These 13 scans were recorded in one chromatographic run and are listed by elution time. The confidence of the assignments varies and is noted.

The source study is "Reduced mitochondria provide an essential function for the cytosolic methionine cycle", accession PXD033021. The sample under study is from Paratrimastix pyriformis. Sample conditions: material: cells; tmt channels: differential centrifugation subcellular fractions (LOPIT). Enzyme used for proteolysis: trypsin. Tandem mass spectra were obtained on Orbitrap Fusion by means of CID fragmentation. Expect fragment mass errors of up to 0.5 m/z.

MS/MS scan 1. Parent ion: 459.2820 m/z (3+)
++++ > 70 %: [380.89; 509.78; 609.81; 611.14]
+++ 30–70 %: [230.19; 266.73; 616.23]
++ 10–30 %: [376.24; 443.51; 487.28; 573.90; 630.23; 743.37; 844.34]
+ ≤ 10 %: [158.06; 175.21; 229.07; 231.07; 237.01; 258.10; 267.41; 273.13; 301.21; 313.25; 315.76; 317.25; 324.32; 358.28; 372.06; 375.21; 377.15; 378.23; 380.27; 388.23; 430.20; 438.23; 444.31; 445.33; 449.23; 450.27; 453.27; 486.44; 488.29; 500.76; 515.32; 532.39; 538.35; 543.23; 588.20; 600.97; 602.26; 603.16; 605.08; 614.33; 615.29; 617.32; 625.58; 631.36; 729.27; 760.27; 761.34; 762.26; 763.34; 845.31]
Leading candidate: (+229.16)-DGIDLTRK(+229.16) - favoured, 75%
Fragment assignments: 376.24 is y1, 532.39 is y2, 266.73 is y2^2, 630.23 is b4, 315.76 is b4^2, 743.37 is b5, 844.34 is b6, 500.76 is b7^2, 358.28 is y1-H2O, 487.28 is a3, 453.27 is precursor-H2O^3, 377.15 is y1 M+1, 631.36 is b4 M+1, 845.31 is b6 M+1

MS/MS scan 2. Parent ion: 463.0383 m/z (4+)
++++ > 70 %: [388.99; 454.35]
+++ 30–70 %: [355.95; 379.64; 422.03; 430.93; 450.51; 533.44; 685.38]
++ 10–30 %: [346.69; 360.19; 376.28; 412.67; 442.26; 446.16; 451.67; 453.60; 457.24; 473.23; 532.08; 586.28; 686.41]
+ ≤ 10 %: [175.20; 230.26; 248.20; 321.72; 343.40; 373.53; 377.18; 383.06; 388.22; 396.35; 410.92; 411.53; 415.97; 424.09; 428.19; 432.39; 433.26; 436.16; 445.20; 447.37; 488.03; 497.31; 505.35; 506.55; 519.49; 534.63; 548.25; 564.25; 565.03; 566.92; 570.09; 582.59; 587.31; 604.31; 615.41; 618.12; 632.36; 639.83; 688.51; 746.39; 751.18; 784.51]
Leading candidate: (+229.16)-K(+229.16)FGHHVVIIGQR - probable, 85%
PTMs: a TMT 6/10/11-plex tag on the N-terminus and a TMT 6/10/11-plex tag on K1
Monoisotopic mass: 1848.1252 Da
Precursor mass error: -0.6 ppm
Share of listed intensity explained: 36%
Protein: 40S ribosomal protein S7 (PAPYR_4824, A0ABQ8UJ93)
Order taken from the database: K1-H5, G10-Q11
Fragment assignments: 175.20 is y1, 360.19 is y3, 473.23 is y4, 586.28 is y5, 685.38 is y6, 784.51 is y7, 533.44 is b5^2, 388.99 is b6^3, 422.03 is b7^3 or y11^3, 686.41 is y6 M+1

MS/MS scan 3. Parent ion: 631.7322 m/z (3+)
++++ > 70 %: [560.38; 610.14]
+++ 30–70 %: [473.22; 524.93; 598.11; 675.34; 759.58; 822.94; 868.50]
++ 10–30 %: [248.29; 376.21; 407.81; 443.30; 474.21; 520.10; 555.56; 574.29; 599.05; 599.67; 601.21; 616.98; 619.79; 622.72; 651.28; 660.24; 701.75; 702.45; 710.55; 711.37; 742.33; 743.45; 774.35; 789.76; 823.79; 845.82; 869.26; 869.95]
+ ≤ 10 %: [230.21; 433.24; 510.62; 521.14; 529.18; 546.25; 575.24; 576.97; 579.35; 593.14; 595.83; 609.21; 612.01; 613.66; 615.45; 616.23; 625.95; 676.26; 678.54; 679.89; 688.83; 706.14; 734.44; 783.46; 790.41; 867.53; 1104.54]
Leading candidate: no confident match

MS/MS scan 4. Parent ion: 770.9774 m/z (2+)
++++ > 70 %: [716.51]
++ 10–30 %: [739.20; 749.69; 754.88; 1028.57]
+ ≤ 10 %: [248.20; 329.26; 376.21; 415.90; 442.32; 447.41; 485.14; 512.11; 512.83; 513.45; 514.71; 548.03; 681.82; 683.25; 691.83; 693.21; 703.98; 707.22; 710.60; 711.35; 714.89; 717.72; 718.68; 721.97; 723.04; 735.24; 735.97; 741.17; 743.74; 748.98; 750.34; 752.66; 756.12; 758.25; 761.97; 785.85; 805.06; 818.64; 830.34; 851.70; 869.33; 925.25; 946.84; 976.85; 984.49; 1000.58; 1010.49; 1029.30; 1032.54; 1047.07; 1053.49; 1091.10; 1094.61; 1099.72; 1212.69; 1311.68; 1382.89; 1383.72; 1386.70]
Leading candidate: (+229.16)-VLAPTPTGGAAK(+229.16) - favoured, 75%
Fragment assignments: 376.21 is y1, 830.34 is y7, 415.90 is y7^2, 1028.57 is y9, 1099.72 is y10, 1212.69 is y11, 329.26 is b1, 442.32 is b2, 513.45 is b3, 711.35 is b5, 716.51 is y6-NH3, 761.97 is precursor-H2O^2

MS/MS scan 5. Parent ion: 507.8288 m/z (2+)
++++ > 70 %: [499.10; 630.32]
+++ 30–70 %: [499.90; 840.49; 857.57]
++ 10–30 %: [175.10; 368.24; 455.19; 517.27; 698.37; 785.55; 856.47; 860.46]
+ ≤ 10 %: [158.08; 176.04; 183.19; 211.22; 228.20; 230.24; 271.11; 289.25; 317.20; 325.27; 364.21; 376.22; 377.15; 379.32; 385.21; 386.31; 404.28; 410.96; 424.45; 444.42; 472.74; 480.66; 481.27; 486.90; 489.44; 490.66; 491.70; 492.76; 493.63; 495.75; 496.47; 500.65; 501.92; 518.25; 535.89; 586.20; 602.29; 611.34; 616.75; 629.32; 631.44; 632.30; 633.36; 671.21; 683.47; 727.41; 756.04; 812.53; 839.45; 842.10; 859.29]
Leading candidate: (+229.16)-SSILPIR - probable, 90%
PTMs: a TMT 6/10/11-plex tag on the N-terminus
Monoisotopic mass: 1013.6436 Da
Precursor mass error: -0.6 ppm
Share of listed intensity explained: 60%
Protein: Adhesin domain-containing protein (PAPYR_3723, A0ABQ8UMH5)
Order taken from the database: none
Fragment assignments: 175.10 is y1, 385.21 is y3, 611.34 is y5, 698.37 is y6, 317.20 is b1, 404.28 is b2, 517.27 is b3, 630.32 is b4, 727.41 is b5, 840.49 is b6, 158.08 is y1-NH3, 271.11 is y2-NH3, 368.24 is y3-NH3, 481.27 is y4-NH3, 289.25 is a1, 376.22 is a2, 812.53 is a6, 499.10 is precursor-H2O^2, 518.25 is b3 M+1, 631.44 is b4 M+1

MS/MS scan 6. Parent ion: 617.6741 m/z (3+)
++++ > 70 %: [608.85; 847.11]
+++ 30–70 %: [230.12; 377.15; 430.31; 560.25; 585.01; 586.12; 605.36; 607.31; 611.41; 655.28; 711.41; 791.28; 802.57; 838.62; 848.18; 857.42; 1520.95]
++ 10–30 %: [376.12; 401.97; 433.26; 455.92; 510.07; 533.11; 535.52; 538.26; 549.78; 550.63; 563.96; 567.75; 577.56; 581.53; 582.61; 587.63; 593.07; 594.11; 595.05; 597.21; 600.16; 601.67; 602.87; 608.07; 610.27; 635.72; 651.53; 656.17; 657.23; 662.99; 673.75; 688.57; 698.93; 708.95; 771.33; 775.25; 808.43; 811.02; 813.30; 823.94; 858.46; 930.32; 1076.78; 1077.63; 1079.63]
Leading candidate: (+229.16)-SIPQFQLGAYADRR - probable, 90%
PTMs: a TMT 6/10/11-plex tag on the N-terminus
Monoisotopic mass: 1850.0002 Da
Precursor mass error: +0.2 ppm
Share of listed intensity explained: 17%
Order taken from the database: S1-I2, Q6-L7, G8-D12
Fragment assignments: 808.43 is y7, 662.99 is y11^2, 711.41 is y12^2, 430.31 is b2, 655.28 is b4, 802.57 is b5, 401.97 is b5^2, 1520.95 is b12, 577.56 is b9-H2O^2, 656.17 is b4 M+1

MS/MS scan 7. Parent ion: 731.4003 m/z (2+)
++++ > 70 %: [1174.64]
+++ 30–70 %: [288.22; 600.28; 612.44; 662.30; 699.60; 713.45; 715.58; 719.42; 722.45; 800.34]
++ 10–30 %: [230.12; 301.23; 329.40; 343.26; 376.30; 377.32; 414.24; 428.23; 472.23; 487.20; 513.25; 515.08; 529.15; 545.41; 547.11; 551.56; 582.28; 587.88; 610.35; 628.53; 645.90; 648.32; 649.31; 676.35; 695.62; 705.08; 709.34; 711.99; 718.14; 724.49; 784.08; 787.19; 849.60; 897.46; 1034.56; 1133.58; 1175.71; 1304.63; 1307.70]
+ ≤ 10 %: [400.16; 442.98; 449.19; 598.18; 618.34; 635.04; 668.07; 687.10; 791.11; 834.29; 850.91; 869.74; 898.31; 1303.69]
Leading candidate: unidentified

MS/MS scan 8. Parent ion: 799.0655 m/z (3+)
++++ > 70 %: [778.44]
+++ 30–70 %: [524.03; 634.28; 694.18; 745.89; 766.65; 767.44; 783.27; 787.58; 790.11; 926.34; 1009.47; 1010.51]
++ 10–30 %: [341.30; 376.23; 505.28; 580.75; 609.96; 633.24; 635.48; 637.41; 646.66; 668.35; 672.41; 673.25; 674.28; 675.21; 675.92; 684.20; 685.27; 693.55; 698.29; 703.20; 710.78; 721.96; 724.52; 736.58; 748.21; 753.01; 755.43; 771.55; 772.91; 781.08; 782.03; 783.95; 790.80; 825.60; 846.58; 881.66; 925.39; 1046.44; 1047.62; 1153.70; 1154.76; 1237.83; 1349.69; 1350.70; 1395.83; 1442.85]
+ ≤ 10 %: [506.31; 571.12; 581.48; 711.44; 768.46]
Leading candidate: unidentified

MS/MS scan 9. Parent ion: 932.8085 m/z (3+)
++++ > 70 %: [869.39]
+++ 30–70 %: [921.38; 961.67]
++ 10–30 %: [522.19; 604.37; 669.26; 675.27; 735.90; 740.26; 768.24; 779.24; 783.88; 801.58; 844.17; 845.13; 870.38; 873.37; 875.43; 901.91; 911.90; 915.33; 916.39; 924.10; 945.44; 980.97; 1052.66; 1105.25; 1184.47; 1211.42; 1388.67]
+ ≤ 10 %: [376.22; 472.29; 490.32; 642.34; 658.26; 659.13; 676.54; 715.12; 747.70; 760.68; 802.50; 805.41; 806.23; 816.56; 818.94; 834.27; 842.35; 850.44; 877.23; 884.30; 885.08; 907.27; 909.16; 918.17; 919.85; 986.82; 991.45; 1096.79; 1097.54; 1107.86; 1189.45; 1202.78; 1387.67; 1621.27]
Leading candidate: (+229.16)-GGAVC(+57.02)MEGPVSLTMSQSSIANNK(+229.16) - probable, 90%
PTMs: a TMT 6/10/11-plex tag on the N-terminus, carbamidomethylation on C5 and a TMT 6/10/11-plex tag on K23
Monoisotopic mass: 2795.4022 Da
Precursor mass error: +0.5 ppm
Share of listed intensity explained: 30%
Protein: Cadherin-like beta-sandwich-like domain-containing protein (PAPYR_7943, A0ABQ8UBR7)
Order taken from the database: G1-G8, P9-L12, T13-Q16, S18-I19
Fragment assignments: 376.22 is y1, 490.32 is y2, 604.37 is y3, 675.27 is y4, 875.43 is y6, 991.45 is b8, 1387.67 is b12, 918.17 is b16^2, 961.67 is b17^2, 1096.79 is b20^2, 1211.42 is b22^2, 472.29 is y2-H2O, 658.26 is y4-NH3, 945.44 is y7-NH3, 735.90 is b13-H2O^2, 801.58 is b14-H2O^2, 909.16 is b16-H2O^2, 1052.66 is b19-H2O^2

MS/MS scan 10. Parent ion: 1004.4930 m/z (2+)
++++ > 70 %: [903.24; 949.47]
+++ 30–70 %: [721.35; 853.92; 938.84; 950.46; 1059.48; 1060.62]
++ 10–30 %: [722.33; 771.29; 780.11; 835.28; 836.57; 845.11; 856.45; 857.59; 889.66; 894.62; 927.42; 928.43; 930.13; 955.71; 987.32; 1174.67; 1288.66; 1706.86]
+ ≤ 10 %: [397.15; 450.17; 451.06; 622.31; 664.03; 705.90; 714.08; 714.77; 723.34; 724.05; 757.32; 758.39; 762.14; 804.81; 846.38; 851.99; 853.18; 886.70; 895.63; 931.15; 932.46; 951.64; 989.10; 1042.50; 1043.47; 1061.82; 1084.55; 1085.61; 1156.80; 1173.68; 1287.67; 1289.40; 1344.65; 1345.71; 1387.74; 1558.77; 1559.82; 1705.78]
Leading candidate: not identified

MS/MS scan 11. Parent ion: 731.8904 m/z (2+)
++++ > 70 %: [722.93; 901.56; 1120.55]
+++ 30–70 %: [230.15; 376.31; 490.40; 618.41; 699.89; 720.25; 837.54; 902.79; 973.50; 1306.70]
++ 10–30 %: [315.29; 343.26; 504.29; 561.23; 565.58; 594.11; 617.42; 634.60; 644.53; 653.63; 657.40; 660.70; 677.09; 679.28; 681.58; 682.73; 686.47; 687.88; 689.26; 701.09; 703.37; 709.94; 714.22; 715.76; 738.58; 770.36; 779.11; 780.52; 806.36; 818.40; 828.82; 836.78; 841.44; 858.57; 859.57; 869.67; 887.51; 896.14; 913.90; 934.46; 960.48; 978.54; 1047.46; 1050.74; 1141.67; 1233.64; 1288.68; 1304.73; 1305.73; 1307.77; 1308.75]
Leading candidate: (+229.16)-LFAGLSC(+57.02)YFR - probable, 95%
PTMs: a TMT 6/10/11-plex tag on the N-terminus and carbamidomethylation on C7
Monoisotopic mass: 1461.7641 Da
Precursor mass error: +1.4 ppm
Share of listed intensity explained: 27%
Protein: BRCT domain-containing protein (PAPYR_6123, A0ABQ8UIA6)
Order taken from the database: A3-G4, L5-S6
Fragment assignments: 973.50 is y8, 1120.55 is y9, 343.26 is b1, 490.40 is b2, 618.41 is b4, 818.40 is b6, 978.54 is b7, 1141.67 is b8, 1288.68 is b9, 960.48 is b7-H2O, 315.29 is a1, 722.93 is precursor-H2O^2

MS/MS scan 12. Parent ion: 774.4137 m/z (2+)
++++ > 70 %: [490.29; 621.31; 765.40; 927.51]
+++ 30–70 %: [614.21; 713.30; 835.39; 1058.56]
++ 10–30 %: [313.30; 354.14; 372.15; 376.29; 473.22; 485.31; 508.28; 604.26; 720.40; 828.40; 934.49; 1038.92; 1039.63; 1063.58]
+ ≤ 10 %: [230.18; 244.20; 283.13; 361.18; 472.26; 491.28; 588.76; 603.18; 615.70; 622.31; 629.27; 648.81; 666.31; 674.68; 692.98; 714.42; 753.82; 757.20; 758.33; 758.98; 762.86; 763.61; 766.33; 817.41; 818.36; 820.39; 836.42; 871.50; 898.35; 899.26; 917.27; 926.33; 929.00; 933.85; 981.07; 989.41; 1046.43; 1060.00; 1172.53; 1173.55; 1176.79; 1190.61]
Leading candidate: no confident match

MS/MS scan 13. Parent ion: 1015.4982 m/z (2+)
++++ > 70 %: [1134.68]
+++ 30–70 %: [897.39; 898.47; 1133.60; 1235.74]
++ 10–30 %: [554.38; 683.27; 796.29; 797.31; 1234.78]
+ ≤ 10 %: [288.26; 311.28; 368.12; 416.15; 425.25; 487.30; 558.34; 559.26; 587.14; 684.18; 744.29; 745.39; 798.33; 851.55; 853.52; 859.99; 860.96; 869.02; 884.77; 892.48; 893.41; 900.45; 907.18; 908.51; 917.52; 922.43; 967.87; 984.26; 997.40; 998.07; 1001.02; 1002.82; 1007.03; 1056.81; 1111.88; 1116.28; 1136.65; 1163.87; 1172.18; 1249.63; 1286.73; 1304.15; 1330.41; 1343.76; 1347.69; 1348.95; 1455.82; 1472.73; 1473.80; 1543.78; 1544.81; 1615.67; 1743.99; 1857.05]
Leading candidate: not identified